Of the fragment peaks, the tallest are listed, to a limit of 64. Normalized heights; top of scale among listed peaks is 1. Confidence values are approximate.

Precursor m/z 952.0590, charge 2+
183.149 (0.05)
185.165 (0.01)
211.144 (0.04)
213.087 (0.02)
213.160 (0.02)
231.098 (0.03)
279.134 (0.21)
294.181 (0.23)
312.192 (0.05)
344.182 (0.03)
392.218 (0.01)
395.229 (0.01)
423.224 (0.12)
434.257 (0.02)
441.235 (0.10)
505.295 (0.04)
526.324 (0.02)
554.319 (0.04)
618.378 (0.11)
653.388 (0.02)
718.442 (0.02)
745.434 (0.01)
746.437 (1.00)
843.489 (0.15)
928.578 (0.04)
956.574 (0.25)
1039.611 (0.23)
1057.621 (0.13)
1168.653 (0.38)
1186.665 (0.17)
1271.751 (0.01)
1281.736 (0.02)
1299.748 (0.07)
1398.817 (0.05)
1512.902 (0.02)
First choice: [TMTpro]-EALQPLTEIVLIPY
Conf.: high, 99%
Mods: a TMTpro tag on the N-terminus
Molecular formula: C84[13C]7H148N16[15N]2O25
Monoisotopic mass: 1902.1039 Da
Error: -0.2 ppm
Share of listed intensity explained: 95%
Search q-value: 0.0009
Measured neutral mass: 1902.103 Da
Explained peaks: 279.134 y_2 | 392.218 y_3 | 434.257 b_1 | 505.295 b_2 | 618.378 b_3 | 746.437 b_4 | 843.489 b_5 | 956.574 b_6 | 1057.621 b_7 | 1186.665 b_8 | 1299.748 b_9 | 1398.817 b_10 | 1039.611 b_7-H2O | 1168.653 b_8-H2O | 1281.736 b_9-H2O | 718.442 a_4 | 928.578 a_6 | 1271.751 a_9 | 183.149 int PL-CO | 185.165 int IV-CO | 211.144 int PL | 213.087 int TE-H2O | 213.160 int IV | 231.098 int TE | 294.181 int PLT-H2O | 312.192 int PLT | 344.182 int LTE | 441.235 int PLTE | 554.319 int PLTEI | 653.388 int PLTEIV

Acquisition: The sample under study is from Python bivittatus. Experimental condition: material: heart ventricle tissue; mixed: pooled feeding timepoints (TMT multiplex). Protease used: trypsin. Mass spectrometer used: Q Exactive HF-X. Peaks come from MaxQuant's processed lists, in which most multiply charged fragments are given as 1+.